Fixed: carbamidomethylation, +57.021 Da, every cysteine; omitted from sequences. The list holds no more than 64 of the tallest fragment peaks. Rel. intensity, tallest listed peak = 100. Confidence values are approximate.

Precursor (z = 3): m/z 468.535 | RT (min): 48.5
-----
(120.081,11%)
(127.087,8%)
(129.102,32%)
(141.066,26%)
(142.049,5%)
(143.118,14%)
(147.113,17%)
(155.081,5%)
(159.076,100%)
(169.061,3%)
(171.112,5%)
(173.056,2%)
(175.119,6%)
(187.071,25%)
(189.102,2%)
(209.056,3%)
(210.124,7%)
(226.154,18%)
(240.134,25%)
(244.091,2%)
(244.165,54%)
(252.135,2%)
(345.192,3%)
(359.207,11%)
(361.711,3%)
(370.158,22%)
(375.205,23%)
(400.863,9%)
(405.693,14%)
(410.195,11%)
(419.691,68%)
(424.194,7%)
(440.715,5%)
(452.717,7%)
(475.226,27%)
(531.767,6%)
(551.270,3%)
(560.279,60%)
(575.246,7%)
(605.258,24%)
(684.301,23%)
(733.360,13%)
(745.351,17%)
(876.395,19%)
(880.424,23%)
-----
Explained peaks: 147.113 = y(1)+ +K; 244.165 = y(2)+ +P; 375.205 = y(3)+ +M; 605.258 = y(5)+ +DD; 733.360 = y(6)+ +K; 880.424 = y(7)+ +F; 440.715 = y(7)++; 187.071 = b(2)+ +DA; 244.091 = b(3)+ +G; 129.102 = y(1)-H2O+; 226.154 = y(2)-H2O+; 475.226 = y(8)-H3PO4++; 531.767 = y(9)-H3PO4++; 560.279 = y(10)-H3PO4++; 169.061 = b(2)-H2O+; 159.076 = a(2)+; 143.118 = internal GL-CO; 171.112 = internal GL; 120.081 = immonium F
Proposed sequence: DAGLS[Phospho]FKDDMPK (prob. 0.99)
Molecular formula: C57H91N14O23PS
Calculated monoisotopic mass: 1402.5840 Da
Explained intensity: 59%
Cleavages seen: 8 of 11
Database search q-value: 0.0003
From protein: Pre-mRNA-splicing factor RBM22 (RBM22, Q9NW64)
Species: Homo sapiens
Order not fixed by the main ion series: D1-A2, L4-S5

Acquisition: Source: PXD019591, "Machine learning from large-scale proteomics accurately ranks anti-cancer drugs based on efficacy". The biological source of the sample is Homo sapiens. Proteomic and phosphoproteomic profiling of a panel of AML, esophageal and hepatocellular carcinoma cell lines, each grown in three independent cultures, to train a machine learning model that ranks anti-cancer drugs by efficacy. Runs are basal profiles without drug treatment. Sample conditions: material: cancer cell line. The proteins were cleaved with trypsin. For these measurements the instrument was Q Exactive Plus.